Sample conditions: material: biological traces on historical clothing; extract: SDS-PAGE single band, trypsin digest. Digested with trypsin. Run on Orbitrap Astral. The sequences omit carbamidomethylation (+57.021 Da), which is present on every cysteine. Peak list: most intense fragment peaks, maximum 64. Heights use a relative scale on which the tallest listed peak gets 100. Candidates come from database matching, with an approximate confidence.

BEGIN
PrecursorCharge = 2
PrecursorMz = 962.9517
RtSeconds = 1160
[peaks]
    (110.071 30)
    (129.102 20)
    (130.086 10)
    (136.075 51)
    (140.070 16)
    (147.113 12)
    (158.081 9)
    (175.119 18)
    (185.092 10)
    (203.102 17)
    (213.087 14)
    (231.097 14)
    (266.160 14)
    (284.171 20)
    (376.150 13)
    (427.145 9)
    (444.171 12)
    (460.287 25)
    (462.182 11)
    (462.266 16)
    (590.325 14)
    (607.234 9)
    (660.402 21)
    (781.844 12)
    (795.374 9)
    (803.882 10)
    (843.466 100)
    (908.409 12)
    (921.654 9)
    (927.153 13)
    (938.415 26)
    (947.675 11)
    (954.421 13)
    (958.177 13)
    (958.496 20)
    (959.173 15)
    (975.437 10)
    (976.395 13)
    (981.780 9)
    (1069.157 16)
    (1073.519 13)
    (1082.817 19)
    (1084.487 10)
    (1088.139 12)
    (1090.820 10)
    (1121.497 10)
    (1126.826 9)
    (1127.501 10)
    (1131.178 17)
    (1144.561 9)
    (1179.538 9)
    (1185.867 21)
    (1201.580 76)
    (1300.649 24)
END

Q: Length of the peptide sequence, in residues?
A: 19 residues.

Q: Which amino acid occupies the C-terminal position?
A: R, arginine.

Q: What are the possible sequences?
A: STGTDYVGADDPGVQSVTR 99%

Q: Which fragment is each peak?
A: 843.466 is y8, 1201.580 is y12, 136.075 is imm Y, 1300.649 is y13, 958.496 is y9, 175.119 is y1, 462.266 is y4, 213.087 is int. DP, 590.325 is y5, 1073.519 is y10, 444.171 is b5-H2O, 462.182 is b5, 185.092 is int. DP-CO, 607.234 is b6-H2O, 1144.561 is y11

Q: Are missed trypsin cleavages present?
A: There are none.

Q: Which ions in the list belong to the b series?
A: b5.